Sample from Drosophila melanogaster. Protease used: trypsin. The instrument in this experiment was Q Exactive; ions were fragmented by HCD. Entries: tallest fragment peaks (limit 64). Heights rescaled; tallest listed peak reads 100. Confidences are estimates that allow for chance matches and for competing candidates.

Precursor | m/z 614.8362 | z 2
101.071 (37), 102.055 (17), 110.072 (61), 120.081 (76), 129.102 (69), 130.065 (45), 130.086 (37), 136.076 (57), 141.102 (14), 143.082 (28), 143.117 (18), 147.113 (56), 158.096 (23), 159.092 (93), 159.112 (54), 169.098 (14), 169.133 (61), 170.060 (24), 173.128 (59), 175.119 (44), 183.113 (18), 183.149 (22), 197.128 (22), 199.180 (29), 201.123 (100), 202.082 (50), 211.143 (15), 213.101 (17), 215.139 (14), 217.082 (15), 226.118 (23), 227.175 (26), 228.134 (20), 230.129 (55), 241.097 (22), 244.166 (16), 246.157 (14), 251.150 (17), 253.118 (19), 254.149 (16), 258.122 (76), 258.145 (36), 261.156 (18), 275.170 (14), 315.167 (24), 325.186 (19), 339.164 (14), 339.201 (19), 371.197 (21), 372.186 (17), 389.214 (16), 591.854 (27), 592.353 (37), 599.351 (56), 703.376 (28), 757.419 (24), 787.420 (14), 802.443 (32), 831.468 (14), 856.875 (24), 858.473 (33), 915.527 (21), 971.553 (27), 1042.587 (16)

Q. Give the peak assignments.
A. y1 +K 147.11 | y2 +N 261.16 | y3 +Q 389.21 | y5 +PI 599.35 | y7 +GT 757.42 | y8 +T 858.47 | y9 +L 971.55 | y10 +A 1042.59 | b2 +WA 258.12 | y1-H2O 129.10 | y1-NH3 130.09 | y3-NH3 372.19 | a2 230.13 | internal PIQ 339.20 | Q immonium 101.07 | W immonium 159.09

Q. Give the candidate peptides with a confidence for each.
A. {"WALTGTPIQNK": "very strong"}

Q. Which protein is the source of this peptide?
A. Transcription termination factor 2 (lds, P34739), residues 628 to 638 (other genes whose proteins hold it: 1).

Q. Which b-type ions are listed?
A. b2.

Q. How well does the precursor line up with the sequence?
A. The calculated value is m/z 614.8379, and the resulting error is -2.7 ppm.

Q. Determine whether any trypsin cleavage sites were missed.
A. None.